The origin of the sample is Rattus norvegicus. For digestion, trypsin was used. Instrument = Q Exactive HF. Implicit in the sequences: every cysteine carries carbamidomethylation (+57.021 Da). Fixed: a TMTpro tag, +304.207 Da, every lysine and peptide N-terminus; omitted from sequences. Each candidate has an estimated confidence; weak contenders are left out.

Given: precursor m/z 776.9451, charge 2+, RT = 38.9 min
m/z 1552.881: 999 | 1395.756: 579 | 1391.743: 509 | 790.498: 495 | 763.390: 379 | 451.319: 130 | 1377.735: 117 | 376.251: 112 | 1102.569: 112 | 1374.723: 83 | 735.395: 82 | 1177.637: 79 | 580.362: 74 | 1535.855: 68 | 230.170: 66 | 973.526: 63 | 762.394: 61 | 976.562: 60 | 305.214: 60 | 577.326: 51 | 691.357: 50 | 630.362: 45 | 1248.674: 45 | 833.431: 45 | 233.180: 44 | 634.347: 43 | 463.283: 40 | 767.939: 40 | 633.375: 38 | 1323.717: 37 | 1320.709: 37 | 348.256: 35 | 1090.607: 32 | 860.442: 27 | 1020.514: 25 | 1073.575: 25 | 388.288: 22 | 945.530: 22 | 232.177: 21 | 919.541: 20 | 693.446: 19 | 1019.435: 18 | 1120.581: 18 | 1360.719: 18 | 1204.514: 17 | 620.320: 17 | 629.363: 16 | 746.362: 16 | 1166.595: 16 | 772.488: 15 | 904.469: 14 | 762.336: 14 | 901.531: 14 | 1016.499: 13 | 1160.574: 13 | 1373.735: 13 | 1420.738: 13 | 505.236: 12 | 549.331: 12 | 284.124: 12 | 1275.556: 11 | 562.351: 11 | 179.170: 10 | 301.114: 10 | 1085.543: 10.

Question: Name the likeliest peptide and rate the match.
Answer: ASNGEPLEK (prob. 99%)

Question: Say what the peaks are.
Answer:
- prec, 1552.881
- y4, 790.498
- b5, 763.390
- y1, 451.319
- b1, 376.251
- b8, 1102.569
- a5, 735.395
- y8, 1177.637
- y2, 580.362
- b7, 973.526
- y6, 976.562
- cleaved tag, 305.214
- b3, 577.326
- b4, 634.347
- b2, 463.283
- prec-H2O++, 767.939
- a1, 348.256
- y7, 1090.607
- b6, 860.442
- y7-NH3, 1073.575
- a7, 945.530
- y5, 919.541
- y3, 693.446
- b5-NH3, 746.362
- y4-H2O, 772.488
- y5-H2O, 901.531
- a3, 549.331
- internal-GEP, 284.124
- y2-H2O, 562.351
- internal-NGE, 301.114
- b8-NH3, 1085.543

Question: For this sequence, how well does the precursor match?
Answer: Calc. m/z 776.9450, error +0.2 ppm.